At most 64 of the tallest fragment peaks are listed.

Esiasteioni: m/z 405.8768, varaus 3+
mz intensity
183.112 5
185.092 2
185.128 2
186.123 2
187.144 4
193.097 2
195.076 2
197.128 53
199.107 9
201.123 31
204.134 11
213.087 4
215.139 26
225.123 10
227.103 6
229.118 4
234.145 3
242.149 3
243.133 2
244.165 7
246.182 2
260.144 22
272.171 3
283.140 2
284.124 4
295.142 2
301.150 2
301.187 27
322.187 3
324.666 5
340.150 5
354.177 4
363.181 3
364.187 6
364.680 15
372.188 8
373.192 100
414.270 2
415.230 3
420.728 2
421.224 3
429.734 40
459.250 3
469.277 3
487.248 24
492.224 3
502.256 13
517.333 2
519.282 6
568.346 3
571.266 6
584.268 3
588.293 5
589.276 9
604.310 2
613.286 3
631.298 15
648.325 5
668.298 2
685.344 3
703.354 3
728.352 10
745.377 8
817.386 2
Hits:
1. EIDLPEGMRR (near certain)
Modifications: none
Precursor mass error: +0.7 ppm
Backbone bonds with an ion: 5 of 9
Source protein: Protein QmcA (CT0796, Q8KE93)
Stretches of unproven order: E1-I2, G7-R10
Fragment matches:
- y6++, 373.192
- y7++, 429.734
- int ID-CO, 201.123
- a2, 215.139
- y8++, 487.248
- y4++, 260.144
- y6-NH3++, 364.680
- y5-NH3, 631.298
- y4-NH3, 502.256
- y6-NH3, 728.352
- b2-H2O, 225.123
- int PE-CO, 199.107
- y6, 745.377
- int PE, 227.103
- y4, 519.282
- int PEGMR, 571.266
- y6-H2O++, 364.187
- y5++, 324.666
- y5, 648.325
- b3-H2O, 340.150
- int ID, 229.118
- int PEG, 284.124
- y7-NH3++, 421.224
- y7-H2O++, 420.728
- b2, 243.133
Probable co-eluting peptide: GDKAPDFALPGK [z=3] - y2 204.134, b3 301.150, y3 301.187, b4 372.188, y4 414.270, b6 584.268

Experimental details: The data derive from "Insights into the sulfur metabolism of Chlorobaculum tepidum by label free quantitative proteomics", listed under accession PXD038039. Species sampled: Chlorobaculum tepidum TLS. Experimental condition: material: whole cell lysate; time: 40 hours post incubation. The enzyme used for digestion was trypsin. Fragmentation method: HCD.